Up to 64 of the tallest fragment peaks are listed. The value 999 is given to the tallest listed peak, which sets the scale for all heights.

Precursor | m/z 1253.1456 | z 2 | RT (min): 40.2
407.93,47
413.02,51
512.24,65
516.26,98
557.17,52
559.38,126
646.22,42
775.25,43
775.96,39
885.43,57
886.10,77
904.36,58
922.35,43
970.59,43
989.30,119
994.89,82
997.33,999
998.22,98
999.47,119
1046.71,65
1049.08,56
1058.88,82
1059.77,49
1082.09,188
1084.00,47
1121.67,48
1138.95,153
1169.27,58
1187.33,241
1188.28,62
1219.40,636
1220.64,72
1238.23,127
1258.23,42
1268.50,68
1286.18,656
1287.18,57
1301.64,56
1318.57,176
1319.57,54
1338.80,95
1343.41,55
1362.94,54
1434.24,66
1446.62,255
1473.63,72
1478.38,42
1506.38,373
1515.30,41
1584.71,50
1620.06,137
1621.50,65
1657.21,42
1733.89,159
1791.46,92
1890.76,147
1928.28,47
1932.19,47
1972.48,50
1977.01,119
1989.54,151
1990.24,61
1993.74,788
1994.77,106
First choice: DILAVPYDTAQVGYNNGVVNNLR, firm
Calculated mass: 2504.2660 Da; Precursor error: +4.3 ppm; Explained intensity: 68%; Organism: Trichococcus patagoniensis; Order not shown by the fragments: D1-I2, L3-A4, P6-Y7, D8-A10, N16-G17, N20-R23
Peak identities:
m/z 413.02: b4
m/z 512.24: b5
m/z 516.26: y4
m/z 885.43: y8
m/z 997.33: y18 2+
m/z 999.47: y9
m/z 1138.95: y21 2+
m/z 1169.27: b11-H2O
m/z 1187.33: b11
m/z 1188.28: b11 isotope
m/z 1219.40: y11
m/z 1268.50: b12-H2O
m/z 1286.18: b12
m/z 1287.18: b12 isotope
m/z 1318.57: y12
m/z 1319.57: y12 isotope
m/z 1343.41: b13
m/z 1446.62: y13
m/z 1506.38: b14
m/z 1733.89: y16
m/z 1791.46: b17
m/z 1890.76: b18
m/z 1989.54: b19
m/z 1993.74: y18
m/z 1994.77: y18 isotope

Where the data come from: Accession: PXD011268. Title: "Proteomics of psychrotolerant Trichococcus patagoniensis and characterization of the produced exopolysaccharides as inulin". Biological source: Trichococcus patagoniensis. Conditions of this sample: strain: DSM 18806T; material: cells; treatment: growth at 0 °C; extract: French press lysate, in-gel tryptic digest; fraction: gel slice b. Enzyme: trypsin. Tandem mass spectra were obtained on LTQ Orbitrap by means of CID fragmentation. Expect fragment mass errors of up to 0.5 m/z.